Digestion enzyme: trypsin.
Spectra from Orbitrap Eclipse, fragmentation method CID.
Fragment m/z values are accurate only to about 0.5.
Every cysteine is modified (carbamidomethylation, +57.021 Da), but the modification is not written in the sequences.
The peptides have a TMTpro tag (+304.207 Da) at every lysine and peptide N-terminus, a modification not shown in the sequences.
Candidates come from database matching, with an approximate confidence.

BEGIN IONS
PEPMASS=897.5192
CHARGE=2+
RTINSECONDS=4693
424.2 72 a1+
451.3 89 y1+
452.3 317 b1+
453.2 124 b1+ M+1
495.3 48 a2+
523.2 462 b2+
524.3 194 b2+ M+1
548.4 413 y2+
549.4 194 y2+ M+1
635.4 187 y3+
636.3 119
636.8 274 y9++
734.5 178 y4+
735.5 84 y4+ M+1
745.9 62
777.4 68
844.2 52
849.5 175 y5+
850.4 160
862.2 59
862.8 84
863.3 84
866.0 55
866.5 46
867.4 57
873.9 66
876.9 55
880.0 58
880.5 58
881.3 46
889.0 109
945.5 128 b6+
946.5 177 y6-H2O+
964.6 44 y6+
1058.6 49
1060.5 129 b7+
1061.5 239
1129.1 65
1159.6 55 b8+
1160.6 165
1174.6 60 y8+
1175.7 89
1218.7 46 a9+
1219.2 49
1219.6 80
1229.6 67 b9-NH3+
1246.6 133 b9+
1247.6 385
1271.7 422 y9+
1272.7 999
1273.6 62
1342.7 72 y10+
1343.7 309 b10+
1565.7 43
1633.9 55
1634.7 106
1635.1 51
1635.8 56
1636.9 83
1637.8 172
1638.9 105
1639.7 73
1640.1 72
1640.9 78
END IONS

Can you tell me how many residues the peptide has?
Length: 11 residues.

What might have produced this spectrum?
1. FAPPLDDVSPK | secure, 99%

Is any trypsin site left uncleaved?
No site was missed.

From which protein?
Cytochrome bc1 complex cytochrome c subunit (KY5_2135c, A0A291Q6P0), residues 173 to 183.

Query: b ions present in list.
b1, b2, b6, b7, b8, b9 and b10.